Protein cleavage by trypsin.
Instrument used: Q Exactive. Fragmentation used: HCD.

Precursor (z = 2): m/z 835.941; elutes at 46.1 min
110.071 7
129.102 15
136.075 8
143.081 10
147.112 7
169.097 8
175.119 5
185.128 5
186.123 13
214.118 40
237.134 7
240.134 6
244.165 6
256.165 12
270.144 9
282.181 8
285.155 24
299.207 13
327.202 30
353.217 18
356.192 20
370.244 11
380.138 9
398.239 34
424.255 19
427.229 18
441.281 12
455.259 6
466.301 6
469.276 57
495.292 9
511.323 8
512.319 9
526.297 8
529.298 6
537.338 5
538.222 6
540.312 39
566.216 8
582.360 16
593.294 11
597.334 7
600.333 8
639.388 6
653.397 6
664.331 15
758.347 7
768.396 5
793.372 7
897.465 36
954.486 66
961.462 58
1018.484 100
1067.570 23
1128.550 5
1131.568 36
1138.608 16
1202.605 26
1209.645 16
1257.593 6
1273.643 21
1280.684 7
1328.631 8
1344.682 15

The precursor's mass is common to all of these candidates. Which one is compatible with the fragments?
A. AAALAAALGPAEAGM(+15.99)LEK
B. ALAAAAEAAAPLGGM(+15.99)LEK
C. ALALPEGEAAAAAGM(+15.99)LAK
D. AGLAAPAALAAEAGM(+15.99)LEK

Answer: A
Matched b and y ion counts: 17 for A, 10 for B, 4 for C and 4 for D.

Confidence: 99%
Fragment assignments:
y1	147.112
y5	593.294
y6	664.331
y7	793.372
y9	961.462
y10	1018.484
y11	1131.568
y12	1202.605
y13	1273.643
y14	1344.682
b2	143.081
b3	214.118
b4	327.202
b5	398.239
b6	469.276
b7	540.312
b8	653.397
y1-H2O	129.102
y5-CH4SO	529.298
y6-CH4SO	600.333
y9-CH4SO	897.465
y10-CH4SO	954.486
y11-CH4SO	1067.570
y12-CH4SO	1138.608
y13-CH4SO	1209.645
y14-CH4SO	1280.684
a3	186.123
a4	299.207
a5	370.244
a6	441.281
a7	512.319
int. PA	169.097
int. AL	185.128
int. AAL	256.165